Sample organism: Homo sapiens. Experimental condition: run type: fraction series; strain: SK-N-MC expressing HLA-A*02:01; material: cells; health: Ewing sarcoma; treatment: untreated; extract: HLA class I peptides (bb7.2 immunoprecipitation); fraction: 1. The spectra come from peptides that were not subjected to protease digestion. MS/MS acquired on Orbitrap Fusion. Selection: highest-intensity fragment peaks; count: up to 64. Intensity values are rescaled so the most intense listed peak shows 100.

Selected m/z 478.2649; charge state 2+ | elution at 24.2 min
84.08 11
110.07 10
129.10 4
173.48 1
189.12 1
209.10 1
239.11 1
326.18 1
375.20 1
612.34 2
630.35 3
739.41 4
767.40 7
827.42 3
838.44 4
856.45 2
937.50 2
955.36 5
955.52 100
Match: KGTEITHAV
How sure: near certain, 99%
PTMs: none
Calculated monoisotopic mass: 954.5134 Da
Mass error: +1.9 ppm
Bonds covered: 4 of 8
Stretches of unproven order: G2-T6
Fragment assignments: [(955.52, "parent"), (84.08, "imm(K-NH3)"), (110.07, "imm(H)"), (767.40, "b7"), (838.44, "b8"), (739.41, "a7"), (630.35, "b6"), (827.42, "y8"), (612.34, "b6-H2O"), (326.18, "y3"), (189.12, "y2"), (375.20, "b7-H2O 2+")]